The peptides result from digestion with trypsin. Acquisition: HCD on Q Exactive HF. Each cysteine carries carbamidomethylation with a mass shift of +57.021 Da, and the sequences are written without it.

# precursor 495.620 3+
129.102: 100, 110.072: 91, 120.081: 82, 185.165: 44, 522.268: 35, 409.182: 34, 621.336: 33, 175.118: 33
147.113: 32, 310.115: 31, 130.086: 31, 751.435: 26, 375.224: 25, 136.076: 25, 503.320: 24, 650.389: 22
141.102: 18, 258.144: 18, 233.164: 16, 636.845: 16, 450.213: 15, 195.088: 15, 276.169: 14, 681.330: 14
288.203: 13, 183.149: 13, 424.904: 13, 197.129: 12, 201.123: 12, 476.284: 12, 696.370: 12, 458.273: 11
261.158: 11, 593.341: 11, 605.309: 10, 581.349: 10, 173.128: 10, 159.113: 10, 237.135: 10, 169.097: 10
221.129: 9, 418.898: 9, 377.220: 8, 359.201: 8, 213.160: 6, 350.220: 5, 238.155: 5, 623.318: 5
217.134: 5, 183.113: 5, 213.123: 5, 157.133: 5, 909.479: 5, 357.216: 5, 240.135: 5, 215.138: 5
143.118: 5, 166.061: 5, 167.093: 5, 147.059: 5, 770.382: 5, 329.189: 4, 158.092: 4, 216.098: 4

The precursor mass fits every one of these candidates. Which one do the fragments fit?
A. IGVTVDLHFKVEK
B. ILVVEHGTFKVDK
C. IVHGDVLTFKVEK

C = IVHGDVLTFKVEK.

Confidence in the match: high, 99%
Peak identities: 110.07 (H immonium), 120.08 (F immonium), 129.10 (y1-H2O+), 130.09 (y1-NH3+), 147.11 (y1+), 167.09 (int. HG-CO), 185.17 (a2+), 195.09 (int. HG), 197.13 (int. LT-H2O), 213.16 (b2+), 215.14 (int. LT), 237.14 (int. VH), 258.14 (y2-H2O+), 276.17 (int. FK), 310.12 (int. HGD), 350.22 (b3+), 357.22 (y3-H2O+), 375.22 (y3+), 377.22 (int. TFK), 409.18 (int. VHGD), 424.90 (y11+++), 476.28 (int. TFKV), 503.32 (y4+), 522.27 (b5+), 593.34 (a6+), 621.34 (b6+), 636.85 (y11++), 650.39 (y5+), 751.44 (y6+)